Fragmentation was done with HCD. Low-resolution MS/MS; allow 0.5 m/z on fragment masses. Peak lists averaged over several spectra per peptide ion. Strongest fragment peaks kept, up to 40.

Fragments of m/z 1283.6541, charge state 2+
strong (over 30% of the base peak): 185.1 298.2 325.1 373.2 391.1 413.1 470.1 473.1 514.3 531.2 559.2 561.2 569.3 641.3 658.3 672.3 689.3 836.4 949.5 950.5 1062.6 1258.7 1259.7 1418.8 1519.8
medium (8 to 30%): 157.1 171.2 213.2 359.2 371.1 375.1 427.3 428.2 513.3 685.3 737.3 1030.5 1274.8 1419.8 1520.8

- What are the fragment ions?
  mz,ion
391.1,y3 +EDK
561.2,y5 +GL
689.3,y6 +Q
836.4,y7 +F
949.5,y8 +L
1062.6,y9 +I
1258.7,y11 +PV
1418.8,y12 +C(cam)
1519.8,y13 +T
185.1,b2 +SP
298.2,b3 +I
559.2,b5 +NF
658.3,b6 +V
373.2,y3-H2O
672.3,y6-NH3
641.3,b6-NH3
1030.5,b9-NH3
157.1,a2
1274.8,precursor-H2O++
950.5,y8 13C
1259.7,y11 13C
1419.8,y12 13C
1520.8,y13 13C

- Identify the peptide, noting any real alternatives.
  SPINFVNQFTC(cam)PVILFQGLEDK
How sure: very strong, 98%